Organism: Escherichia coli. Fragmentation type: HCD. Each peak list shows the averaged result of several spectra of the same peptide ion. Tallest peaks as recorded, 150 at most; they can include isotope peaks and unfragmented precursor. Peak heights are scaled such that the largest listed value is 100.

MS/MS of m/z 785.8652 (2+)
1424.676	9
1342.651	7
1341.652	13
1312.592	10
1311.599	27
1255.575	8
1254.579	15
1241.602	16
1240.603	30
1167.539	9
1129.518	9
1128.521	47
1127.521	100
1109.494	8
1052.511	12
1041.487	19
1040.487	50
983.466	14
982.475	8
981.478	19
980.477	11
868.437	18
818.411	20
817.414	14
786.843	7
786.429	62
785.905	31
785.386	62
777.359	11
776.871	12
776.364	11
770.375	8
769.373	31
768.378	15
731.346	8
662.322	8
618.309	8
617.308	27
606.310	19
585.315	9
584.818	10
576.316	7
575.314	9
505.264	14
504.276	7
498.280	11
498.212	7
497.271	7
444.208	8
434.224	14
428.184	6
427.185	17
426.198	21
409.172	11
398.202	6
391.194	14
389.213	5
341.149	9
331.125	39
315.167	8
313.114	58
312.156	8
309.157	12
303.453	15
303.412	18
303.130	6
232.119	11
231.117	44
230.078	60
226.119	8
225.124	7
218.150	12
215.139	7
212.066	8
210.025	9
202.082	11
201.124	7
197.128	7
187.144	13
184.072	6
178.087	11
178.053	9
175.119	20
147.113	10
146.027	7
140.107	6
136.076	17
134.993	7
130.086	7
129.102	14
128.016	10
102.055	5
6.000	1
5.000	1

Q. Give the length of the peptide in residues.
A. Residue count: 15.

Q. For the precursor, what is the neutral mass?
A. Subtract 1.00728 from the m/z and multiply the result by 2: 1569.716 Da.

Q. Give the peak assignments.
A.
ion	m/z
imm. E	102.055
y1-H2O	129.102
y1-NH3	130.086
imm. Y	136.076
y1	147.113
internal TL-CO	187.144
internal TL-H2O	197.128
y2-NH3	201.124
a2	202.082
b2-H2O	212.066
internal TL	215.139
y2	218.150
b2	230.078
a3	303.130
b3-H2O	313.114
b3	331.125
b4-H2O	426.198
b4-NH3	427.185
b4-NH3 13C	428.184
y4	434.224
b4	444.208
y5	505.264
y6	606.310
y13-H2O++	662.322
y7	769.373
y7 13C	770.375
parent-NH3++	777.359
y8	868.437
y9	983.466
y10	1040.487
y10 13C	1041.487
y11	1127.521
y11 13C	1128.521
y11 13C2	1129.518
y12	1240.603
y12 13C	1241.602
y13	1341.652
y13 13C	1342.651

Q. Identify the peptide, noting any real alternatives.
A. NDTLSGDVYTASEAK (0.99)